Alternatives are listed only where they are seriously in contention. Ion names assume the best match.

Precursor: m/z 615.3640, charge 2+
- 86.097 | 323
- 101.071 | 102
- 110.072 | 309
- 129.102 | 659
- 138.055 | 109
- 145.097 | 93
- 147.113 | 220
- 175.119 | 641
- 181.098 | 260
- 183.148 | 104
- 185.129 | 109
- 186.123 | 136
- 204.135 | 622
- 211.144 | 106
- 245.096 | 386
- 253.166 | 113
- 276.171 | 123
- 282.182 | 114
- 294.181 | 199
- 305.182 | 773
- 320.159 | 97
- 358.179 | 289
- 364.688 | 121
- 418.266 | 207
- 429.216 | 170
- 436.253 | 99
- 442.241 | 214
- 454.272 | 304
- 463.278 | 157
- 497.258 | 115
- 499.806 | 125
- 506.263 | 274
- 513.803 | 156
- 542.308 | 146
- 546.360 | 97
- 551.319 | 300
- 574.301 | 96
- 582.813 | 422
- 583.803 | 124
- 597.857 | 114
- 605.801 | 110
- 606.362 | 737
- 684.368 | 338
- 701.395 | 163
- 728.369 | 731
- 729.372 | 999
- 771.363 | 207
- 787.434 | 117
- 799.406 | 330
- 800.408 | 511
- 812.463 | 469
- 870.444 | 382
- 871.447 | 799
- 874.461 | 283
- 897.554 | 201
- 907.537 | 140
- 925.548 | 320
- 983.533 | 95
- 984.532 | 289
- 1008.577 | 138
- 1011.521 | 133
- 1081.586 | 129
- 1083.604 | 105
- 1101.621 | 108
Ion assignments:
y3	305.182
prec-H2O++	606.362
y1-H2O	129.102
y2	204.135
b7	812.463
b6	684.368
Imm-L/I	86.097
b8	925.548
b8-H2O++	454.272
y1	147.113
b4	442.241
y4	418.266
a8	897.554
b8++	463.278
b9++	513.803
b10++	542.308
b8-H2O	907.537
b9-H2O	1008.577
y2-H2O	186.123
b2-NH3	253.166
y5	546.360
Plausible peptides:
  IRGDLEKLTGK (99%)
Molecular formula: C53H96N16O17; Monoisotopic mass: 1228.7139 Da; Error: -0.4 ppm; Cleavages seen: 6 of 10; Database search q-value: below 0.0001; Source protein: Small ribosomal subunit protein uS3 (rpsC, Q0RRR5); Residues: 86-96; Organism: Frankia alni; Measured neutral mass: 1228.713 Da
Apparently also in the isolation window: M[Oxidation]PLAAPAAQADR (2+), giving y1 175.119, b2 245.096, b3 358.179, b4 429.216, y7 728.369, y8 799.406, y9 870.444, y10 983.533

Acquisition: The sample was taken from Frankia alni ACN14a. Sample details: strain: ACN14a. Digestion enzyme: trypsin. Acquired on Q Exactive.